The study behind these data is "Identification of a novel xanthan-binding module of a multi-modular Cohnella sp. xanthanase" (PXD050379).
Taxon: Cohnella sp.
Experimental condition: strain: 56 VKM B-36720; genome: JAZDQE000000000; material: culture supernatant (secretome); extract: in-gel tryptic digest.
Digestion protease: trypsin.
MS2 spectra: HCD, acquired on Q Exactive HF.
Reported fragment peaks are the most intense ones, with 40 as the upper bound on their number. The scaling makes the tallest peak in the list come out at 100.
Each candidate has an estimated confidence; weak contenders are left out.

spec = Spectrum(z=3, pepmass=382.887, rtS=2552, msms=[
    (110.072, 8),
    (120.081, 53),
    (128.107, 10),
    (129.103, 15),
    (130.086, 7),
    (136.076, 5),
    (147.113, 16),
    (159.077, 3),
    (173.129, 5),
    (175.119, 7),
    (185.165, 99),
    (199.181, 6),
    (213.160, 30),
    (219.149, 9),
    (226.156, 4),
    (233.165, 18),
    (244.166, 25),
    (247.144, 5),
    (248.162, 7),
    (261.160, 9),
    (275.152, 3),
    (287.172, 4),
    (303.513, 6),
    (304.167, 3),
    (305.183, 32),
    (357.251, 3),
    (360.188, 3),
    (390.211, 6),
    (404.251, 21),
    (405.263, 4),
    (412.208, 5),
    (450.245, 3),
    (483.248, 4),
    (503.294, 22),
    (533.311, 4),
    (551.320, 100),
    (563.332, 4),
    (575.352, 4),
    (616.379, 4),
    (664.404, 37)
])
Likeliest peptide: [+42.0106]-LHHAAFALPK
Certainty: 45%
Other contenders: none of these (confidence 55%)
Ion assignments:
mz,ion
147.113,y(1) +K
244.166,y(2) +P
357.251,y(3) +L
575.352,y(5) +FA
360.188,b(6)++
129.103,y(1)-H2O
130.086,y(1)-NH3
226.156,y(2)-H2O
275.152,b(2)-H2O
412.208,b(3)-H2O
483.248,b(4)-H2O
128.107,a(1)
110.072,imm H
120.081,imm F